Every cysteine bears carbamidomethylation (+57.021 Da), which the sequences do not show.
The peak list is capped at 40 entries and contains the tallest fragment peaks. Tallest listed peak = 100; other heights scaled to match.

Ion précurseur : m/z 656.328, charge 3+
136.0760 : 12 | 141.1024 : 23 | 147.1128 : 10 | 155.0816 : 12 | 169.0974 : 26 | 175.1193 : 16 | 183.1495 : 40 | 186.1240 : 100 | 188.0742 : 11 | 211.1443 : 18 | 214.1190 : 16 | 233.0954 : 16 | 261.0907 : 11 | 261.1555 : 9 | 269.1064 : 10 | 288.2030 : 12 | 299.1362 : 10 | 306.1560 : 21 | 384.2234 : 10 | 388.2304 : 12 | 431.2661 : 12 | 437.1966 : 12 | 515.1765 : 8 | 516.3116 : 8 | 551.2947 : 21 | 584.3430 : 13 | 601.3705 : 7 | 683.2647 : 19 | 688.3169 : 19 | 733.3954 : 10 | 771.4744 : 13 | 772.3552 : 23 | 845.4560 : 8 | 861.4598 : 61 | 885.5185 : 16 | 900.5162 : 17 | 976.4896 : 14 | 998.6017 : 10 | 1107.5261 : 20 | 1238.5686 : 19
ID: NVPIPAHMMDPNVYAAAR
Assignment confidence: 0.99
PTMs: none
Formula: C86H135N25O24S2
Theoretical neutral mass: 1965.9553 Da
Matched intensity: 70%
Bond coverage: 10 of 17
Species: Caenorhabditis elegans
Residues the ladder does not order: N1-V2, P3-I4, P5-A6, P11-V13
Peaks accounted for:
186.12 → a2
861.46 → y8
183.15 → int PI-CO
169.10 → int PA
141.10 → int PA-CO
772.36 → y14^2
306.16 → int PAH
551.29 → y5
1107.53 → y10
683.26 → int PAHMMD
1238.57 → y11
688.32 → y12^2
211.14 → int PI
214.12 → b2
175.12 → y1
976.49 → y9
136.08 → imm. Y
388.23 → y4
437.20 → int PAHM
269.11 → int HM
515.18 → int HMMD

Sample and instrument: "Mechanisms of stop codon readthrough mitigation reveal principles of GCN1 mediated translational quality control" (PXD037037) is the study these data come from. The study covers Caenorhabditis elegans and Homo sapiens. The enzyme used for digestion was trypsin. Setup: Q Exactive HF, HCD.